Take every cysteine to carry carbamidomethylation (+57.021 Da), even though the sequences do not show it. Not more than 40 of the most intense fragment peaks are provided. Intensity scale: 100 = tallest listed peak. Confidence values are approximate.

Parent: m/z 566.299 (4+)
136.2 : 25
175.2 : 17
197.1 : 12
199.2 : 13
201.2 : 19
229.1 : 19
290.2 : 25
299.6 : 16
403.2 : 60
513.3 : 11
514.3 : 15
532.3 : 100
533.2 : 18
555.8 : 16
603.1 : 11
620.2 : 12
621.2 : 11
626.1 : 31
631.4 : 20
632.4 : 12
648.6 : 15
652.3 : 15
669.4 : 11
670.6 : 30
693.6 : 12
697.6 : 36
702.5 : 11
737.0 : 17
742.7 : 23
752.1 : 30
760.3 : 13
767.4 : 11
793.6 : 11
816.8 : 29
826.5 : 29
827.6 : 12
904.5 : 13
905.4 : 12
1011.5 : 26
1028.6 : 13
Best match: AGLRDLAEGQKVTYEVEIDR [0.99]
Mods: none
Matched intensity: 66%
Bonds covered: 12 of 19
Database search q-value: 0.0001
Fragment matches: 136.2 imm(Y); 175.2 y1; 290.2 y2; 403.2 y3; 513.3 b5; 514.3 y4-H2O; 532.3 y4; 533.2 y4 isotope; 620.2 b12++; 626.1 y10++; 631.4 y5; 669.4 a7; 670.6 b13++; 697.6 b7; 752.1 b14++; 760.3 y6; 816.8 b15++; 826.5 b8; 827.6 b8 isotope; 1011.5 b10

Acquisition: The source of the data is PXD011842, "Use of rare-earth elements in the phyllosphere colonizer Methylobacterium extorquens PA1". In terms of species, the sample is from Methylorubrum extorquens PA1. The sample: strain: PA1; material: bacterial cells. Cleaved with trypsin. Mass spectrometer Orbitrap Fusion, fragmentation HCD. Fragment masses are of low resolution, good to about 0.5 m/z.